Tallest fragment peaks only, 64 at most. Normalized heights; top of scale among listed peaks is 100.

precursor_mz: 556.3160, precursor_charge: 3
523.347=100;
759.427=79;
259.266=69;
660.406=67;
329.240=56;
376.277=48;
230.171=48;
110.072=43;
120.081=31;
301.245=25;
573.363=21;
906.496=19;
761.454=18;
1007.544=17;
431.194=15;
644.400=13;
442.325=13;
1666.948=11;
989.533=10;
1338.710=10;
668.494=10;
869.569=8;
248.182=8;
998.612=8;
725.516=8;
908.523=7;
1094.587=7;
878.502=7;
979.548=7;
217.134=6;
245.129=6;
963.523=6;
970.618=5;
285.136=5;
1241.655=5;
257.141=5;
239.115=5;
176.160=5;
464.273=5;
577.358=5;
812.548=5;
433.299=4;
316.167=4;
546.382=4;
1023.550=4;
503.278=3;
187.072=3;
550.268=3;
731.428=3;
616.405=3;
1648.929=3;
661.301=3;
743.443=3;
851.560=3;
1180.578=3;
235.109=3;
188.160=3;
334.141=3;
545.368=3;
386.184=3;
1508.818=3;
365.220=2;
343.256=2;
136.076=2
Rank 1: (+229.16)-VPFAN(+0.98)FTHFK(+229.16) (confidence 99%)
Formula: C76[13C]8H121N15[15N]2O18
Theoretical neutral mass: 1665.9285 Da
Intensity explained: 79%
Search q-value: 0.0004
From protein: Uncharacterized zinc-type alcohol dehydrogenase-like protein AdhB (adhB, O06012)
Location: 136-145
Taxon: Bacillus subtilis
Measured neutral mass: 1665.926 Da
Labelled peaks: 110.072 imm(H) | 120.081 imm(F) | 187.072 int AN(+0.98) | 217.134 int PF-CO | 230.171 cleaved tag | 239.115 int TH | 245.129 int PF | 257.141 int HF-CO | 285.136 int HF | 301.245 a1 | 316.167 int PFA | 329.240 b1 | 334.141 int FAN(+0.98) | 376.277 y1 | 386.184 int FTH | 431.194 int PFAN(+0.98) | 503.278 y6-H2O++ | 523.347 y2 | 545.368 a3 | 573.363 b3 | 616.405 a4 | 644.400 b4 | 660.406 y3 | 731.428 a5 | 743.443 y4-H2O | 759.427 b5 | 761.454 y4 | 878.502 a6 | 906.496 b6 | 908.523 y5 | 979.548 a7 | 989.533 b7-H2O | 1007.544 b7 | 1023.550 y6 | 1094.587 y7 | 1241.655 y8 | 1338.710 y9 | 1666.948 p

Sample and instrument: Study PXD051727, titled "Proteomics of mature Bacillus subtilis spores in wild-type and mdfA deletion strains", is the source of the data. Source organism: Bacillus subtilis PY79. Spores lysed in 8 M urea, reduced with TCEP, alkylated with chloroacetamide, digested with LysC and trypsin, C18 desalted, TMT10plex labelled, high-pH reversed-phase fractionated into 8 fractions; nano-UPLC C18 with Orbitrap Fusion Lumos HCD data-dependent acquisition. Protease used: trypsin.